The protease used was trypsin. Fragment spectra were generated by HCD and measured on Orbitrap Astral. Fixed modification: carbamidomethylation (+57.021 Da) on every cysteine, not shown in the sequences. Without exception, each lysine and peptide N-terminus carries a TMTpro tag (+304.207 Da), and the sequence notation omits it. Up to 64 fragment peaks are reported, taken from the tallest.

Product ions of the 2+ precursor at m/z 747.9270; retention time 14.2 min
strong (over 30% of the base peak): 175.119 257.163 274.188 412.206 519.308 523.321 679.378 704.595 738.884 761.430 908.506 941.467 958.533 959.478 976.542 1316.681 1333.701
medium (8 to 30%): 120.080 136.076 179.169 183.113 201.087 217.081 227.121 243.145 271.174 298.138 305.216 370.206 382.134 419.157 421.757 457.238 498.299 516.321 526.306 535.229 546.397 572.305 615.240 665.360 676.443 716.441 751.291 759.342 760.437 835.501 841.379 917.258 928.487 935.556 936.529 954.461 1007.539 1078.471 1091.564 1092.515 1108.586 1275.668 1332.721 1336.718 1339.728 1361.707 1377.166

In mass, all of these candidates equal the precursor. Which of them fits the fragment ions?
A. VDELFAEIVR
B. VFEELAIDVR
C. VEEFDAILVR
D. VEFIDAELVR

(A)
Counting the matched b and y ions gives 9 for A, 3 for B, 4 for C and 6 for D.

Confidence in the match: confident, 99%
Matched peaks:
120.080,Imm-F
175.119,y1
257.163,y2-17
274.188,y2
305.216,intact tag
498.299,y4-18
516.321,y4
519.308,b2
761.430,b4
908.506,b5
958.533,y8-18
976.542,y8
1091.564,y9
1108.586,b7